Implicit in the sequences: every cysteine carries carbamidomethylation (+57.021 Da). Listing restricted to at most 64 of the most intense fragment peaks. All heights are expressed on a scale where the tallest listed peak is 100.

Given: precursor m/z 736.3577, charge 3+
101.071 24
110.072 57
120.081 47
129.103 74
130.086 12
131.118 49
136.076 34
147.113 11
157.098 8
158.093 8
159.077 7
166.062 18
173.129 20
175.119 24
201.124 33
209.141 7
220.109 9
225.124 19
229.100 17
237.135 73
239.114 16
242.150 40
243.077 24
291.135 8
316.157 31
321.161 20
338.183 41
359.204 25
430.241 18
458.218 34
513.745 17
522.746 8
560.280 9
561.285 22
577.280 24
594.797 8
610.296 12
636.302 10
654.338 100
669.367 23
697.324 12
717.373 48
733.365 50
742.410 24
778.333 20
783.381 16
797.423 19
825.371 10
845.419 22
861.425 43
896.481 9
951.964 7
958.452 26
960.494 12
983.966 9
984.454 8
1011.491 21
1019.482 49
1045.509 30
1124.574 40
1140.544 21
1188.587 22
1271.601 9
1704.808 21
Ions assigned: 101.071: immonium Q | 120.081: immonium F | 158.093: y1-NH3 | 175.119: y1 | 225.124: b2-NH3 | 242.150: b2 | 338.183: b4-H2O | 359.204: y3 | 430.241: y4 | 577.280: y5 | 594.797: y11++ | 669.367: y7-CH4SO | 733.365: y7 | 797.423: y8-CH4SO | 861.425: y8 | 960.494: y9 | 1019.482: b10 | 1188.587: y11
Top hit: LQGGSDKEGFPMVQGVM[Oxidation]APSR [90%]
Chemical formula: C93H151N27O31S2; Precursor error: +0.1 ppm; Share of listed intensity explained: 31%; Backbone bonds with an ion: 9 of 20; Organism: Trypanosoma brucei; Residues whose order the peaks leave open: L1-Q2, G3-F10, P11-M12, G15-V16, P19-S20

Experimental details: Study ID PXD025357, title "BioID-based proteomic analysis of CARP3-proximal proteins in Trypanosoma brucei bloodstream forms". This one is from Trypanosoma brucei. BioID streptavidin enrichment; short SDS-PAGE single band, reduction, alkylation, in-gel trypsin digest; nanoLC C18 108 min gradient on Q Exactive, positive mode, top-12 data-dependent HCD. Recorded for this sample: material: cells; time: bloodstream form. The digestion used trypsin. Instrument for these spectra: Q Exactive. Peaks come from MaxQuant's processed lists, in which most multiply charged fragments are given as 1+.